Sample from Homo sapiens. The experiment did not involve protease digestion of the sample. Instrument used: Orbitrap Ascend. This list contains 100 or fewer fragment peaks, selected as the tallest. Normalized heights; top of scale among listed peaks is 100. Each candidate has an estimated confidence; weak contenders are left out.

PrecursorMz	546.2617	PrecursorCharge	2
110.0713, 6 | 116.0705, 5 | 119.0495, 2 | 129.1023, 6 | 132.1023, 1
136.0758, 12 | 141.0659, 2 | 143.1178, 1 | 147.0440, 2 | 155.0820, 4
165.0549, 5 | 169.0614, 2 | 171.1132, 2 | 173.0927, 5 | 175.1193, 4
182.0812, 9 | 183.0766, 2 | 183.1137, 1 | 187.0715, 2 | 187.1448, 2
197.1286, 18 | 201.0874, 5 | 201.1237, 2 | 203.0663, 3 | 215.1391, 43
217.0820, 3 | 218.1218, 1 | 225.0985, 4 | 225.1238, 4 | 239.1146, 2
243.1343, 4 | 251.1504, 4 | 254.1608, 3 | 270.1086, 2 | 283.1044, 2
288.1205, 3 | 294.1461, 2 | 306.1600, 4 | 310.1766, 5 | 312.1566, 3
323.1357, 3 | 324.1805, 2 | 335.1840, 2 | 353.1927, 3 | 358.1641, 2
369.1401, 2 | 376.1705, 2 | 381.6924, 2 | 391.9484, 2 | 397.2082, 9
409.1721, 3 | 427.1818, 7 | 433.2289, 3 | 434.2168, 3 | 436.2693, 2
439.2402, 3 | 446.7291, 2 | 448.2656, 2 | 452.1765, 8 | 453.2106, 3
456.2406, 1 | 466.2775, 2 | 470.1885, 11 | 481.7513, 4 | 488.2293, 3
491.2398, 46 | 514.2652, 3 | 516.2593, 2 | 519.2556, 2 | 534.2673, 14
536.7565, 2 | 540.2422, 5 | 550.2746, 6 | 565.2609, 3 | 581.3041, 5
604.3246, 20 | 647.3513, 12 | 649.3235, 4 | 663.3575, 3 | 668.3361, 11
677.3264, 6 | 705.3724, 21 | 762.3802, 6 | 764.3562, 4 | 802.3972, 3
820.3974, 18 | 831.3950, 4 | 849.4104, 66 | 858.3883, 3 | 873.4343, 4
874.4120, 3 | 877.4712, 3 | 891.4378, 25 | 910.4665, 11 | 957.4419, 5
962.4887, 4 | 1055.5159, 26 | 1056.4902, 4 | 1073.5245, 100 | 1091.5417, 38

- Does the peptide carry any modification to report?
  No, there is none to report.

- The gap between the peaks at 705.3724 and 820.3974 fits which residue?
  A residue mass of 115.0269, that of aspartate (D), matches the observed gap of 115.0250.

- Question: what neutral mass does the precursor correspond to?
  From (m/z − 1.00728) × 2 we get 1090.509 Da.

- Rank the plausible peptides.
  #1 EAADTIGQMR (prob. 0.99)

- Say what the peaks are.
  173.09: a2
175.12: y1
183.08: b2-H2O
201.09: b2
270.11: int. ADT-H2O
288.12: int. ADT
306.16: y2
353.19: y6^2+
369.14: b4-H2O
434.22: y3
470.19: b5-H2O
491.24: y4
604.32: y5
705.37: y6
820.40: y7
873.43: y8-H2O
874.41: y8-NH3
891.44: y8
Probable co-eluting peptide: ELSDLHSKY (2+, m/z 546.27): y1 182.08, b2 243.13, y2 310.18, y3 397.21, y4 534.27, y5 647.35, y6 762.38, y7 849.41, b8 910.47